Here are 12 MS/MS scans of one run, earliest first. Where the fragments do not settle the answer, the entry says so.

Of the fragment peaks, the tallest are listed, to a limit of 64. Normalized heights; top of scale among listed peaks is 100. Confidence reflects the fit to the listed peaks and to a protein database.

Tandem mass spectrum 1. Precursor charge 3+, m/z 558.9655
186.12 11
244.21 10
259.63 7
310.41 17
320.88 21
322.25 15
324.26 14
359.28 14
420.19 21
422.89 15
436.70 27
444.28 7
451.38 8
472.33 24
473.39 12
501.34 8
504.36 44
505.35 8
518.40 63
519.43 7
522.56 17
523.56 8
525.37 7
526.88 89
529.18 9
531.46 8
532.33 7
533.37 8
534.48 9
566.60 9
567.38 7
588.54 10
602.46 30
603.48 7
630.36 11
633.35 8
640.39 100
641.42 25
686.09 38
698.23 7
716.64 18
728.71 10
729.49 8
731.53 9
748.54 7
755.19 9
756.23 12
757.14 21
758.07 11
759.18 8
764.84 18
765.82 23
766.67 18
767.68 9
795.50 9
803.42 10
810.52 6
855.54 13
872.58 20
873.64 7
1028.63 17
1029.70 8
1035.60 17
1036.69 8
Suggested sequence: [iTRAQ8plex]-GREPGAYPALDS[Dehydrated]R (very likely)
Peak identities:
  640.39 y6
  518.40 b2 or b7(2+)
  602.46 b9(2+)
  436.70 b6(2+)
  641.42 y6 13C
  472.33 y4
  320.88 y6(2+)
  872.58 b6
  716.64 b11(2+)
  1028.63 y10
  1035.60 b7
  324.26 b3(2+)
  359.28 y3
  803.42 y7
  244.21 y2
  1029.70 y10 13C
  1036.69 b7 13C
  501.34 b2-17
  525.37 y5-18
  873.64 b6 13C

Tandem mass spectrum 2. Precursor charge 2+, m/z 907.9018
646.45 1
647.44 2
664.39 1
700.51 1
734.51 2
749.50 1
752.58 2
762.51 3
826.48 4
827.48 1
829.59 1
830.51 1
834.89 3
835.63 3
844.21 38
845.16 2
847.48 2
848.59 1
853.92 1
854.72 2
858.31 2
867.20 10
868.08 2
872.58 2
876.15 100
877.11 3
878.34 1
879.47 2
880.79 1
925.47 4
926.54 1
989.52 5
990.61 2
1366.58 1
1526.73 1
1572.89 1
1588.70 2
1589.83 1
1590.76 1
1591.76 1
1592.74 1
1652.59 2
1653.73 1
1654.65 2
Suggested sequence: [iTRAQ8plex]-EM[Dioxidation]NDAAM[Oxidation]FYTNR (toss-up)
Peak identities:
  989.52 y8
  826.48 b4
  990.61 y8 13C
  827.48 b4 13C

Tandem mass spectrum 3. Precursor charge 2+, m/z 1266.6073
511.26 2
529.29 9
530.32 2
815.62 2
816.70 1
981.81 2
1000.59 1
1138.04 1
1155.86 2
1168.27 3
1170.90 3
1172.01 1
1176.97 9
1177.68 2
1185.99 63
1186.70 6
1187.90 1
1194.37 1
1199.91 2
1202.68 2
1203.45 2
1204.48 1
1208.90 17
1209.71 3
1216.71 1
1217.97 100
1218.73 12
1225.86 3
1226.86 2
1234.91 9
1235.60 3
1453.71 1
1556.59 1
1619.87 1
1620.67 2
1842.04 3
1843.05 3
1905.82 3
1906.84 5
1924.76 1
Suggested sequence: [iTRAQ8plex]-LQRLPS[Phospho]SSSEM[Oxidation]GSQDGSPLR (likely); [iTRAQ8plex]-LQRLPSSS[Phospho]SEM[Oxidation]GSQDGSPLR (long shot); [iTRAQ8plex]-LQRLPSSSSEM[Oxidation]GSQDGS[Phospho]PLR (long shot); [iTRAQ8plex]-LQRLPSS[Phospho]SSEM[Oxidation]GSQDGSPLR (long shot)
Peak identities for the first candidate:
  1217.97 p-98(2+)
  529.29 y5 or b2-17
  1235.60 b8-18
  1905.82 b15-98
  1225.86 a8
  1155.86 b8-98
  1620.67 y15
  815.62 b4
  981.81 b6-98
  1619.87 y16-98

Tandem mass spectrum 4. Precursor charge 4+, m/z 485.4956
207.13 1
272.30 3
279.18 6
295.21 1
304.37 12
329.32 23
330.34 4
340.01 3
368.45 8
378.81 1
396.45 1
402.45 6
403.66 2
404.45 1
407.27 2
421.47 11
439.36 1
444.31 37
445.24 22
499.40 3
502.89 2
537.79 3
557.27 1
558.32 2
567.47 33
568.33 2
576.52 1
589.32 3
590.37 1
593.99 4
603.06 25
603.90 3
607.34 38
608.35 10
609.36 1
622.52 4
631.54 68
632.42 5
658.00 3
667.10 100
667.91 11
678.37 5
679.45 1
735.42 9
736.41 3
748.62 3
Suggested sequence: [iTRAQ8plex]-IFRD[Dehydrated]GEEAGAYDGPR (toss-up); [iTRAQ8plex]-IFRDGE[Dehydrated]EAGAYDGPR (long shot); [iTRAQ8plex]-IFRDGEE[Dehydrated]AGAYDGPR (long shot)
Peak identities for the first candidate:
  667.10 b10(2+)
  631.54 b9(2+)
  607.34 y5
  444.31 y4
  567.47 b7(2+)
  603.06 b8(2+)
  329.32 y3
  304.37 y5(2+)
  608.35 y5 13C
  735.42 y7
  368.45 y7(2+)
  678.37 y6
  622.52 b9-18(2+)
  593.99 b8-18(2+)
  736.41 y7 13C
  658.00 b10-18(2+)
  748.62 b11(2+)
  589.32 y5-18
  272.30 y2
  502.89 b6(2+)
  590.37 y5-18 13C
  679.45 y6 13C

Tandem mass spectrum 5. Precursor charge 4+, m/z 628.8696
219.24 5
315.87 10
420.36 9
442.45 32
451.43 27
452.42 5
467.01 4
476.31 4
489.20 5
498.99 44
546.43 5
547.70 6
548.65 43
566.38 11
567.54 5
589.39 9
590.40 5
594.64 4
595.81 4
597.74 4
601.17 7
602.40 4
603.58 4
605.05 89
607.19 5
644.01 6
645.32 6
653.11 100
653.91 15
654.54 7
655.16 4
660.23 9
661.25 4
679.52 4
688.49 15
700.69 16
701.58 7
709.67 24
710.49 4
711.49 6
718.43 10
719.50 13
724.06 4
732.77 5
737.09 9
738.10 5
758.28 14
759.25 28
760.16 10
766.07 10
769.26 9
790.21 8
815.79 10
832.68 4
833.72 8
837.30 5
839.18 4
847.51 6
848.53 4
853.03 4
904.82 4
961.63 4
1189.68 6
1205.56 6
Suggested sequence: [iTRAQ8plex]-AGREVYLGGLQDEVIRK[iTRAQ8plex] isolated at M+1 (likely); [iTRAQ8plex]-GIQDVYVLSEQQGLLLK[iTRAQ8plex] isolated at M+1 (long shot)
Peak identities for the first candidate:
  653.11 y8(2+)
  451.43 y1
  718.43 b4
  589.39 b3
  1189.68 b9-18
  452.42 y1 13C

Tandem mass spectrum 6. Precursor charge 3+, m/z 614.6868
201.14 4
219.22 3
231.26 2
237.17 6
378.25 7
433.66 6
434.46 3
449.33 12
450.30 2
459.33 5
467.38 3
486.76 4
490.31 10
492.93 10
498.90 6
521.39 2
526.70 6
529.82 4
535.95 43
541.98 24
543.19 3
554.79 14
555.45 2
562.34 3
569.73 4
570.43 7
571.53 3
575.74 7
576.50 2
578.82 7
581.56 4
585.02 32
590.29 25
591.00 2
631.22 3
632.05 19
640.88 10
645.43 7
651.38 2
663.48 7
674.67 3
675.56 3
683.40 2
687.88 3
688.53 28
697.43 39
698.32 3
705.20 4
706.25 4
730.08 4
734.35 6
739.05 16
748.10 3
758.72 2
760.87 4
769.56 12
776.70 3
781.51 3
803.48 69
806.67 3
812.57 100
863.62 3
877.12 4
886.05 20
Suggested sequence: no confident match

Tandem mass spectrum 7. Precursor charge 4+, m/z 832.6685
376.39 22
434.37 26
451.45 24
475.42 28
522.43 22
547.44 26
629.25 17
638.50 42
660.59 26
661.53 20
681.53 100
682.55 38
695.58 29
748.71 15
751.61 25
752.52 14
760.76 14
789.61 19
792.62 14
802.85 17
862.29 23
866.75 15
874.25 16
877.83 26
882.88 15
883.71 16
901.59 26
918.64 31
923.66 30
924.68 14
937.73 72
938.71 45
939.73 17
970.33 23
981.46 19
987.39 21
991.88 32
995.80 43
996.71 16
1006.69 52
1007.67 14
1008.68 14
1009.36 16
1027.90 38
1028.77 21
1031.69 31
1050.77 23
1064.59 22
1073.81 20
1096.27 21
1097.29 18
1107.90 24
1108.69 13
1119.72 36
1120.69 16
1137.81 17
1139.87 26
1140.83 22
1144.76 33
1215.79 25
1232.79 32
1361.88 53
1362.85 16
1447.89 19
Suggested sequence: [iTRAQ8plex]-AVYLGELSHDQDVVEYIM[Oxidation]NQPNVVPR with a sodium ion in place of a proton (+21.982 Da) (unlocalised) (very likely)
Peak identities:
  681.53 y6
  937.73 b6
  1361.88 a10
  938.71 b6 13C
  638.50 b3
  682.55 y6 13C
  1027.90 y17(2+)
  1119.72 b8-18
  991.88 b15(2+)
  923.66 y8
  695.58 b10(2+)
  475.42 b2
  877.83 b13(2+)
  1139.87 y19(2+)
  751.61 b4
  1050.77 b7
  970.33 y16(2+)
  376.39 b1
  1096.27 y18(2+)
  1137.81 b8
  1120.69 b8-18 13C
  752.52 b4 13C
  924.68 y8 13C

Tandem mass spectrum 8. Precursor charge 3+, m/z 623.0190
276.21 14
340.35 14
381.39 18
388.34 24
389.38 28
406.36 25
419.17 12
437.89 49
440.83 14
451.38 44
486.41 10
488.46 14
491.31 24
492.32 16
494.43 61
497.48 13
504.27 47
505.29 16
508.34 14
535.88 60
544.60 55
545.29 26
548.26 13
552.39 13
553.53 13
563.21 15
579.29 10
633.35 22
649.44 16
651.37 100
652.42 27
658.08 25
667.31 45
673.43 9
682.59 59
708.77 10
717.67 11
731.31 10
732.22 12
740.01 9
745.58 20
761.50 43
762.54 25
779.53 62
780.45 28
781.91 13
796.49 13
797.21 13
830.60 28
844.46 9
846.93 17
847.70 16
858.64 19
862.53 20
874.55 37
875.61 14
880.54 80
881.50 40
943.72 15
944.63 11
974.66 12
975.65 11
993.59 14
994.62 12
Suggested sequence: [iTRAQ8plex]-TLP[Oxidation]ELITQFDLTR (likely)
Peak identities:
  651.37 y5
  880.54 y7
  779.53 y6
  494.43 b6(2+)
  535.88 b7-18(2+)
  682.59 b9(2+)
  504.27 y4
  761.50 b4
  881.50 y7 13C
  874.55 b5
  780.45 y6 13C
  389.38 y3
  652.42 y5 13C
  762.54 b4 13C
  406.36 b1
  505.29 y4 13C
  993.59 y8
  440.83 y7(2+)
  875.61 b5 13C
  276.21 y2
  796.49 b11(2+)
  497.48 y8(2+)
  740.01 b10(2+)

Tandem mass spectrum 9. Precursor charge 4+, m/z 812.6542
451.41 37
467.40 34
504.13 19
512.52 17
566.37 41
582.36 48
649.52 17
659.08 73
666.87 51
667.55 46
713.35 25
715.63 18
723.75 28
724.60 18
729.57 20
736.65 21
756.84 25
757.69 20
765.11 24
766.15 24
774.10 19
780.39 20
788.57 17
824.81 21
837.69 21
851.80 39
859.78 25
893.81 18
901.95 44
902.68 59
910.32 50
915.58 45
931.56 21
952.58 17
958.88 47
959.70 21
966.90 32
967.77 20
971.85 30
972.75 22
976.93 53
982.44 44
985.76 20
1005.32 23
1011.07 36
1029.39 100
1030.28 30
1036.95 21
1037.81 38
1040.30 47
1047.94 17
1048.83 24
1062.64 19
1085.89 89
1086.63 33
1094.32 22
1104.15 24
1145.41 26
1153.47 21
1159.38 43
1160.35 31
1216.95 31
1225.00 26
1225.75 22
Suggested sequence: [iTRAQ8plex]-ASGEM[Oxidation]ASAQYITAALRDLFDSM[Dioxidation]DK[iTRAQ8plex] (very likely)
Peak identities:
  1029.39 b17(2+)
  1085.89 b18(2+)
  910.32 y13(2+) or y21(3+)
  1159.38 b19(2+)
  566.37 y2
  451.41 y1
  966.90 y14(2+)
  1216.95 b20(2+)
  971.85 b16(2+)
  859.78 y12(2+)
  931.56 y5
  1153.47 b9
  729.57 y3
  893.81 b15(2+)
  649.52 b4
  788.57 y10(2+) or y18-18(3+)
  1047.94 y15(2+)

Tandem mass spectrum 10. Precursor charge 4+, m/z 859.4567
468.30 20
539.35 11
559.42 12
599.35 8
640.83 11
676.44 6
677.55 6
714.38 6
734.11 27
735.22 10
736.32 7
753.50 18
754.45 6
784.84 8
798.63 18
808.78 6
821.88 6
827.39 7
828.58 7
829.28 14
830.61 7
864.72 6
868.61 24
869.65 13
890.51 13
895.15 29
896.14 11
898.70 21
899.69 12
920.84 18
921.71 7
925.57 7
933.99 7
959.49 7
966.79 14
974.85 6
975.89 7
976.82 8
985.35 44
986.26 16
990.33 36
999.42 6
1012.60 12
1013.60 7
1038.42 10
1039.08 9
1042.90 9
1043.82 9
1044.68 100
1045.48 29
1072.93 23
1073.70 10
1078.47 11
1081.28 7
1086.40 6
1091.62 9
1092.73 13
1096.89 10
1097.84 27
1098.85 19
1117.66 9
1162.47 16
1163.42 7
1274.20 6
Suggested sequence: [iTRAQ8plex]-YAVDDVQYADEIASVLTSRNPSVLLTLR and a sodium ion in place of a proton (+21.982 Da), position not fixed by the fragments (very likely)
Peak identities:
  985.35 y18(2+)
  990.33 y27(3+)
  895.15 y24(3+)
  898.70 y8
  468.30 b1
  920.84 y17(2+)
  753.50 b4
  890.51 b5
  1012.60 y9
  899.69 y8 13C
  1078.47 y20(2+)
  539.35 b2
  1042.90 y19(2+)
  1117.66 b7
  828.58 y15(2+)
  1013.60 y9 13C
  933.99 b14(2+)
  754.45 b4 13C

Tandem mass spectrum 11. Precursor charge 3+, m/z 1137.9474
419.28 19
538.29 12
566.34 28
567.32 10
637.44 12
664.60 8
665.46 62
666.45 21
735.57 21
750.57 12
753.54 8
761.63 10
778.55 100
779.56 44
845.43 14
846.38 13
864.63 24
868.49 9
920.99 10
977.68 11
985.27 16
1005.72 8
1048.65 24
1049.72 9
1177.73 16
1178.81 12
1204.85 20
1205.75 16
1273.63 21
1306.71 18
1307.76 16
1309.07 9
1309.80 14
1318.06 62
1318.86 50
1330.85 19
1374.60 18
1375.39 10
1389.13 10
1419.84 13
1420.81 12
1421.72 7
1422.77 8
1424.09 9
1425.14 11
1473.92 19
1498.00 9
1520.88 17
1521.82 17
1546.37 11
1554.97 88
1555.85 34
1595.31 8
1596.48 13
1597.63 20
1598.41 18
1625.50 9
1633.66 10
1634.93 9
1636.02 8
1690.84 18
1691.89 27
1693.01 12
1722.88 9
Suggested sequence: [iTRAQ8plex]-NFVIPEAEAEW[Dioxidation]VGLTLEEALEK[iTRAQ8plex]QR (likely)
Peak identities:
  778.55 b4
  1318.06 y20(2+)
  665.46 b3
  779.56 b4 13C
  566.34 b2
  1048.65 y6
  864.63 y4
  735.57 y3
  666.45 b3 13C
  1204.85 y18(2+)
  419.28 b1
  1374.60 y21(2+)
  1306.71 y8
  1690.84 y12
  1520.88 y10
  1521.82 y10 13C
  1307.76 y8 13C
  1177.73 y7
  1419.84 y9
  637.44 a3
  538.29 a2 or b7(2+)
  1420.81 y9 13C
  1178.81 y7 13C
  977.68 y5
  1546.37 b22-18(2+)
  567.32 b2 13C
  1049.72 y6 13C
  1424.09 y22(2+)

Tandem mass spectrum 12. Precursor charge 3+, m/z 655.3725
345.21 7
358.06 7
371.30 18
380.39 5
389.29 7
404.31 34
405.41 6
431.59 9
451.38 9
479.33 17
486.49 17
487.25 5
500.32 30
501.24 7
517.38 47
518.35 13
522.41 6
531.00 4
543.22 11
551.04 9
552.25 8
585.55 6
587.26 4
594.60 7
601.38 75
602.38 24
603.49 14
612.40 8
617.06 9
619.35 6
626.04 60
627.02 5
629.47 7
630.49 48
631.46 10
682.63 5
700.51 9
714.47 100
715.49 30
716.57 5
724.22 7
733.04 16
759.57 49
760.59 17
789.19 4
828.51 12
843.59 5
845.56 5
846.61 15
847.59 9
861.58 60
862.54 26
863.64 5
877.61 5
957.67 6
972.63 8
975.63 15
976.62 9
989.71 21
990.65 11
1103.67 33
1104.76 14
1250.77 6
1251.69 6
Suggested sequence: not identified

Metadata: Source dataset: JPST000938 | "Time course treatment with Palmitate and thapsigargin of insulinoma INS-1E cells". The sample was taken from Rattus rattus. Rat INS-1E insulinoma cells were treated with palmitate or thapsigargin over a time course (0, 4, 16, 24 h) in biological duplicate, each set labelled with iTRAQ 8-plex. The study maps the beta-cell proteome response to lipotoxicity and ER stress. Sample details: material: INS-1E insulinoma cells; strain: INS-1E. Protease used: trypsin. The fragmentation method was CID, and the measurements were made on LTQ Orbitrap Velos. MS2 resolution: low (0.5 m/z tolerance).